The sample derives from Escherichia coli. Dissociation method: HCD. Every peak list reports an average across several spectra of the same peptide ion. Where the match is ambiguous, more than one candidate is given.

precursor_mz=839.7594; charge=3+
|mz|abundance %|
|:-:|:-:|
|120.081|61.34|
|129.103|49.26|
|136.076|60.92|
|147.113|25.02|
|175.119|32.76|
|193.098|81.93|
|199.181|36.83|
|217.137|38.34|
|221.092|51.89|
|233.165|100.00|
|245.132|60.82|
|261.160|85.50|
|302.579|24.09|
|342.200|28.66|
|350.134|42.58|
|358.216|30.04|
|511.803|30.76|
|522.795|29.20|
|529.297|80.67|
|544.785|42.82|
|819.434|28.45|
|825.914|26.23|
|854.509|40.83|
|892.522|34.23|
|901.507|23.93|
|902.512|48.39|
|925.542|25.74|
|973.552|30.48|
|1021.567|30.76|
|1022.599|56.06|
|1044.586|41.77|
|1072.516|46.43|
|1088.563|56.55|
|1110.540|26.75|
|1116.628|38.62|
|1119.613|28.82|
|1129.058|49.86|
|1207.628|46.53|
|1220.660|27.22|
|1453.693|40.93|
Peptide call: LFIDNFDKYTDTPAGAALVAAGPK with a sodium ion in place of a proton (+21.982 Da); the site is not settled
Assignment confidence: 90%
Assignments: y1 at 147.113 | y10 at 854.509 | y11 at 925.542 | y12 at 1022.599 | y12(2+) at 511.803 | y21(2+) at 1072.516 | y22(2+) at 1129.058 | b2 at 261.160 | y1-H2O at 129.103 | y14-H2O at 1220.660 | a2 at 233.165 | F immonium at 120.081 | Y immonium at 136.076